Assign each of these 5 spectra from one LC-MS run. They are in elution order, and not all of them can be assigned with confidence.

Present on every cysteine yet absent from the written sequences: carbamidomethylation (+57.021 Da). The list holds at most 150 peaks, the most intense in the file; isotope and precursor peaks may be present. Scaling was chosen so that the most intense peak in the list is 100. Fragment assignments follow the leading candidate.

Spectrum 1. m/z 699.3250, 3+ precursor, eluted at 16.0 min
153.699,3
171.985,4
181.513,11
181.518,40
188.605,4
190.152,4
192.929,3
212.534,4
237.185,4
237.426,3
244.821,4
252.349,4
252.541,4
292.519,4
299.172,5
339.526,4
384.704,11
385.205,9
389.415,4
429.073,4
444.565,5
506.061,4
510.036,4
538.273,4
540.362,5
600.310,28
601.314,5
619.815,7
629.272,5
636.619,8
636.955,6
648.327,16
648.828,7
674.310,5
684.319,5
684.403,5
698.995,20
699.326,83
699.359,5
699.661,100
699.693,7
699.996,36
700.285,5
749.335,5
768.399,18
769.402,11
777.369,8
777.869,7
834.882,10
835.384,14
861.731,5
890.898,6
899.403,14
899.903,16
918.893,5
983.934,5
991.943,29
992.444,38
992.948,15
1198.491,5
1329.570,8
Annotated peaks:
mz,ion
600.310,y(8)
768.399,y(10)
384.704,y(10)^2
619.815,y(15)^2
648.327,y(16)^2
777.369,y(18)^2
834.882,y(19)^2
899.403,y(20)^2
991.943,y(22)^2
299.172,b(3)
629.272,b(12)^2
890.898,y(20)-17^2
699.326,prec^3
385.205,y(10)^2 iso1
601.314,y(8) iso1
648.828,y(16)^2 iso1
699.661,prec^3 iso1
699.996,prec^3 iso2
769.402,y(10) iso1
777.869,y(18)^2 iso1
835.384,y(19)^2 iso1
899.903,y(20)^2 iso1
992.444,y(22)^2 iso1
992.948,y(22)^2 iso2
Proposed peptide: IGQEDEEGGREGAPAPGAGGGGK
Posterior probability: 90%
Modifications: none; Precursor neutral mass: 2094.953 Da; Stretches of unproven order: G2-Q3, G9-G12, P14-A15, P16-K23

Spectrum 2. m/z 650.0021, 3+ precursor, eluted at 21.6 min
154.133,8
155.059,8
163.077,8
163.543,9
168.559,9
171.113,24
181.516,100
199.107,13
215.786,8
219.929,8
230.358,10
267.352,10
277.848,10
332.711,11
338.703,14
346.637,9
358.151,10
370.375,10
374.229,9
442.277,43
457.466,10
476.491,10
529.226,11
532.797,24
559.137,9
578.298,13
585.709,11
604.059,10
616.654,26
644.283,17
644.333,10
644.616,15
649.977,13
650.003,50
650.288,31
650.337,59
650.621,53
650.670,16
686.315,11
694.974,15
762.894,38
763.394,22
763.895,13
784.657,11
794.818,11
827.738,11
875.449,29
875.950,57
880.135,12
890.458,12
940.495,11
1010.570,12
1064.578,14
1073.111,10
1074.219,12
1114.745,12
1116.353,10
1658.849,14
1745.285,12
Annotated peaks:
mz,ion
442.277,y(4)
1064.578,y(10)
532.797,y(10)^2
762.894,y(14)^2
875.449,y(16)^2
199.107,b(2)
171.113,a(2)
644.333,prec-17^3
650.003,prec^3
686.315,internal PQPAYE
650.337,prec^3 iso1
650.670,prec^3 iso2
763.394,y(14)^2 iso1
763.895,y(14)^2 iso2
875.950,y(16)^2 iso1
Proposed peptide: TPPQPAYEPPKGQDPAVR
Posterior probability: 60%
Precursor neutral mass: 1946.984 Da

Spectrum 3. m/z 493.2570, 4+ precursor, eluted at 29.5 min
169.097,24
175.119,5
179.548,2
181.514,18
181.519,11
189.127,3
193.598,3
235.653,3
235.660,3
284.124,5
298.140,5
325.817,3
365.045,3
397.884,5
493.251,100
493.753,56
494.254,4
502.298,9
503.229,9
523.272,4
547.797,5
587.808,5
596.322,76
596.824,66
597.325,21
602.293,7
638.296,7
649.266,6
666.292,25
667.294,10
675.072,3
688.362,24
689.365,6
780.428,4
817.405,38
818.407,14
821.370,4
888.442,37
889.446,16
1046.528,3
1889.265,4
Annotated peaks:
mz,ion
780.428,y(6)
547.797,y(9)^2
596.322,y(10)^2
397.884,y(10)^3
503.229,b(5)
666.292,b(6)
587.808,y(10)-17^2
602.293,b(6)-64
649.266,b(6)-17
638.296,a(6)
284.124,internal PGE
596.824,y(10)^2 iso1
597.325,y(10)^2 iso2
667.294,b(6) iso1
Proposed peptide: IM(+15.99)GANYIPGEKKDLYNK
Posterior probability: 90%
Modifications: oxidation on M2; Precursor neutral mass: 1968.999 Da; Stretches of unproven order: I1-N5, G9-K11, K12-K17

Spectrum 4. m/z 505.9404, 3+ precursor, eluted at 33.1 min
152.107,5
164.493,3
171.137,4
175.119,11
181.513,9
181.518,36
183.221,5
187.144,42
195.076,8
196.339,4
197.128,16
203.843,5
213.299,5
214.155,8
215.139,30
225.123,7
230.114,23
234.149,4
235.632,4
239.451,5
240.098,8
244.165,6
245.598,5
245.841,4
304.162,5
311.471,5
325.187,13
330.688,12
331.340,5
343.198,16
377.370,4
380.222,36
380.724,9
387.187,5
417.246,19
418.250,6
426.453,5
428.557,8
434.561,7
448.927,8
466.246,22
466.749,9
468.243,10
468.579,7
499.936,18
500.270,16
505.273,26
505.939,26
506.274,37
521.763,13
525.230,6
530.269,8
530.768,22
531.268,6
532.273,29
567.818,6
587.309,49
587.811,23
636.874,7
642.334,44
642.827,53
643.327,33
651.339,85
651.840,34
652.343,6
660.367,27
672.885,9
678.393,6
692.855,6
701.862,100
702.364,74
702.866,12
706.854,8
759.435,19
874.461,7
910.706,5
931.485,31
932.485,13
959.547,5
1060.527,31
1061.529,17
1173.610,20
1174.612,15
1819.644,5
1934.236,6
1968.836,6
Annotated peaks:
mz,ion
175.119,y(1)
304.162,y(2)
417.246,y(3)
532.273,y(4)
660.367,y(5)
330.688,y(5)^2
759.435,y(6)
380.222,y(6)^2
874.461,y(7)
931.485,y(8)
466.246,y(8)^2
1060.527,y(9)
530.768,y(9)^2
1173.610,y(10)
587.309,y(10)^2
651.339,y(11)^2
434.561,y(11)^3
701.862,y(12)^2
468.243,y(12)^3
215.139,b(2)
343.198,b(3)
521.763,y(9)-18^2
642.827,y(11)-17^2
692.855,y(12)-18^2
197.128,b(2)-18
325.187,b(3)-18
187.144,a(2)
499.936,prec-18^3
505.939,prec^3
230.114,internal TQ
380.724,y(6)^2 iso1
418.250,y(3) iso1
466.749,y(8)^2 iso1
468.579,y(12)^3 iso1
500.270,prec-18^3 iso1
506.274,prec^3 iso1
531.268,y(9)^2 iso1
587.811,y(10)^2 iso1
643.327,y(11)-17^2 iso1
651.840,y(11)^2 iso1
652.343,y(11)^2 iso2
702.364,y(12)^2 iso1
702.866,y(12)^2 iso2
932.485,y(8) iso1
1061.529,y(9) iso1
1174.612,y(10) iso1
Proposed peptide: ITQLEGDVKDLER
Posterior probability: 99%
Modifications: none; Precursor neutral mass: 1514.799 Da; Stretches of unproven order: none

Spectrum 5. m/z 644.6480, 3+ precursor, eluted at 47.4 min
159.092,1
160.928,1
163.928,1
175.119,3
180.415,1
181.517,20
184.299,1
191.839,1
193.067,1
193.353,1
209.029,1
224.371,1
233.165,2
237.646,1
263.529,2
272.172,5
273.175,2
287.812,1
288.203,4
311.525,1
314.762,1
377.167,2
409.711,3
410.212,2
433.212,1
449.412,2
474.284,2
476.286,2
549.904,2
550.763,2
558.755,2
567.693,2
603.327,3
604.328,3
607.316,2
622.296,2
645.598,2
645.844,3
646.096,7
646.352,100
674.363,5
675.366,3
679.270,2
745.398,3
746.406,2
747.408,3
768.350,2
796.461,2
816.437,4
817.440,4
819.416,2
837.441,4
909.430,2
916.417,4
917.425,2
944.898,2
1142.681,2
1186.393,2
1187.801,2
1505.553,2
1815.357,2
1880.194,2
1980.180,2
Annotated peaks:
mz,ion
175.119,y(1)
288.203,y(2)
474.284,y(3)
237.646,y(3)^2
603.327,y(4)
674.363,y(5)
745.398,y(6)
816.437,y(7)
916.417,b(9)
558.755,b(11)^2
159.092,Imm-W
675.366,y(5) iso1
746.406,y(6) iso1
817.440,y(7) iso1
917.425,b(9) iso1
Proposed peptide: KALAECAGDAEAAAEWLR
Posterior probability: 90%
Modifications: only the fixed ones; Precursor neutral mass: 1930.922 Da; Stretches of unproven order: K1-D9, A10-E11

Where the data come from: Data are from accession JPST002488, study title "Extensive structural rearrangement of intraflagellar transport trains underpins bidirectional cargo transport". Species sampled: Chlamydomonas reinhardtii. Recorded for this sample: strain: CC-4422 (dhc1b-3, mt+); genotype: dhc1b-3 temperature-sensitive dynein-2 heavy chain mutant; material: cilia; treatment: 34 °C for 10 hours, in situ DSSO cross-linking; medium: Tris-acetate-phosphate (TAP); extract: DSSO cross-linked peptides, size exclusion chromatography fraction; fraction: SEC C4. Proteolytic enzyme: trypsin. Which instrument? Orbitrap Eclipse.